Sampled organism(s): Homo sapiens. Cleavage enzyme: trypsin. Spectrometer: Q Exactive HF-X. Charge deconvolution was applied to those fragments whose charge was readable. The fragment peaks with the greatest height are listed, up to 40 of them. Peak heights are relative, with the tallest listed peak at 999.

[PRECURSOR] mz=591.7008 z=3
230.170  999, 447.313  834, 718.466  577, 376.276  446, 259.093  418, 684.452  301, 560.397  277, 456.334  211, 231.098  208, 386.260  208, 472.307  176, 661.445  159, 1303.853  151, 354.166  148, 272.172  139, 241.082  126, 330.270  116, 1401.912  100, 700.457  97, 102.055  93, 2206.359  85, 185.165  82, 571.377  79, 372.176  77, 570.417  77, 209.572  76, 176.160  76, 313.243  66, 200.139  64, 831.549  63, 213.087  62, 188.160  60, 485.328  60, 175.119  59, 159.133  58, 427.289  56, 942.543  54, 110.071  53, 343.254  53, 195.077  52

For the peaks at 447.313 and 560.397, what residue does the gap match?
It works out to 113.084, which fits leucine or isoleucine (L/I) (residue mass 113.084).

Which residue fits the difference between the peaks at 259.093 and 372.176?
A residue mass of 113.084, that of leucine or isoleucine (L/I), matches the observed gap of 113.083.

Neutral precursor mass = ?
1772.081 Da = 3 × (m/z − 1.00728).

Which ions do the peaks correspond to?
a1 102.055, tag ion 230.170, a2 231.098, b2-H2O 241.082, b2 259.093, b3-H2O 354.166, b3 372.176, y1 376.276, y2 447.313, int K(+229.16)N 472.307, y3 560.397, int LVK(+229.16) 570.417, int VK(+229.16)N 571.377, y4 661.445, y5-H2O 700.457, y5 718.466, y6 831.549, b6 942.543, y9 1401.912

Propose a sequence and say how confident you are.
- EELVK(+229.16)NLGTIAK(+229.16) - 99%

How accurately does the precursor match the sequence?
Using the theoretical m/z of 591.7011, one obtains an error of -0.4 ppm.